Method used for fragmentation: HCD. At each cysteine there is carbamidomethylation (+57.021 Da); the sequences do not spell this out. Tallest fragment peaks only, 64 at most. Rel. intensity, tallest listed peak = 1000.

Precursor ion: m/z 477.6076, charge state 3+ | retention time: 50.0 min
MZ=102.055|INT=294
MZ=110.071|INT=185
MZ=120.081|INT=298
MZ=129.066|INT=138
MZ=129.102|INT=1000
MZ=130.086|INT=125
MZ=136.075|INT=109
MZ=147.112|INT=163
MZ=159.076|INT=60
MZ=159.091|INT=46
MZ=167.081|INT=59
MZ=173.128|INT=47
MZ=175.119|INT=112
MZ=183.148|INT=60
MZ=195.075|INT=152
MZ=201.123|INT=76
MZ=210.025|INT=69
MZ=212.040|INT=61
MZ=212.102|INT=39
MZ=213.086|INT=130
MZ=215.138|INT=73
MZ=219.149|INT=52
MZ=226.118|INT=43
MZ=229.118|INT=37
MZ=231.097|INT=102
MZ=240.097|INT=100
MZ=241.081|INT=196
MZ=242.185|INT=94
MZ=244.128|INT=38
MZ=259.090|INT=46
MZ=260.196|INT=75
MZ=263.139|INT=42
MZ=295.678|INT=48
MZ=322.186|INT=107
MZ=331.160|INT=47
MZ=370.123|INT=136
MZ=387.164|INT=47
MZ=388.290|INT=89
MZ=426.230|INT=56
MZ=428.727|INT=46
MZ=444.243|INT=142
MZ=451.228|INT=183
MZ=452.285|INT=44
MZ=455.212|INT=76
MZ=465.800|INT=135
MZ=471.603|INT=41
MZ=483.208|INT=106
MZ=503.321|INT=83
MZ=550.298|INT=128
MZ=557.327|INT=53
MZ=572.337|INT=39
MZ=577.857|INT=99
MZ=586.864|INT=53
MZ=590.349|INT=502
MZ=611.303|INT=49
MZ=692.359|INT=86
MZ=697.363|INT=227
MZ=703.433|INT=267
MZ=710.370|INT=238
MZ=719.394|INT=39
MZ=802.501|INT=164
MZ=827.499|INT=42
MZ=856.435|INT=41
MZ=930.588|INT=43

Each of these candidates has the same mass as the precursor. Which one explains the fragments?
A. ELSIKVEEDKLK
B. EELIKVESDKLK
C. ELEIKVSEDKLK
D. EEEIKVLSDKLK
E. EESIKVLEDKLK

Candidate D. Ion types: b and y; matched: 4 for A, 9 for B, 5 for C, 12 for D and 6 for E.

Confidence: 99%
Peak labels: 102.055 is a1, 129.102 is y1-H2O, 130.086 is y1-NH3, 147.112 is y1, 173.128 is int(LS-CO), 201.123 is int(LS), 231.097 is a2, 241.081 is b2-H2O, 242.185 is y2-H2O, 244.128 is int(DK), 259.090 is b2, 260.196 is y2, 295.678 is y5++, 331.160 is int(SDK), 370.123 is b3-H2O, 388.290 is y3, 444.243 is int(LSDK), 465.800 is y8++, 471.603 is p-H2O+++, 483.208 is b4-H2O, 503.321 is y4, 572.337 is y5-H2O, 577.857 is y10-H2O++, 586.864 is y10++, 590.349 is y5, 611.303 is b5-H2O, 703.433 is y6, 710.370 is b6-H2O, 802.501 is y7, 930.588 is y8